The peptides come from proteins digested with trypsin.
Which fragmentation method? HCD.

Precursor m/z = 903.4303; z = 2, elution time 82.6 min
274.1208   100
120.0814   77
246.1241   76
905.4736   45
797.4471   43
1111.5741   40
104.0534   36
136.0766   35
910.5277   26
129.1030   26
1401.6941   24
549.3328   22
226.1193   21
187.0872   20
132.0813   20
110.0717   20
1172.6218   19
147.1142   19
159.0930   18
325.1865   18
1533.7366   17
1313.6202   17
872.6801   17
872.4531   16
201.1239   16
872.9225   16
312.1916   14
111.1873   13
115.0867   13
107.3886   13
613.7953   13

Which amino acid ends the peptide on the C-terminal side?
Lysine [K].

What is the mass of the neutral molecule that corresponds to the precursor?
That works out to 1804.846 Da: (m/z − 1.00728) × 2.

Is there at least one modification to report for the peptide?
The answer is no.

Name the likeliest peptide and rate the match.
  SWMNDDFITFSTTIK: confident

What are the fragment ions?
104.0534 -> imm M | 120.0814 -> imm F | 129.1030 -> y1-H2O | 147.1142 -> y1 | 159.0930 -> imm W | 246.1241 -> a2 | 274.1208 -> b2 | 549.3328 -> y5 | 797.4471 -> y7 | 910.5277 -> y8 | 1172.6218 -> y10 | 1401.6941 -> y12

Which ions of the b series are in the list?
b2.

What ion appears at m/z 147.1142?
m/z 147.1142 represents y1, namely the last residue (K), charge 1+.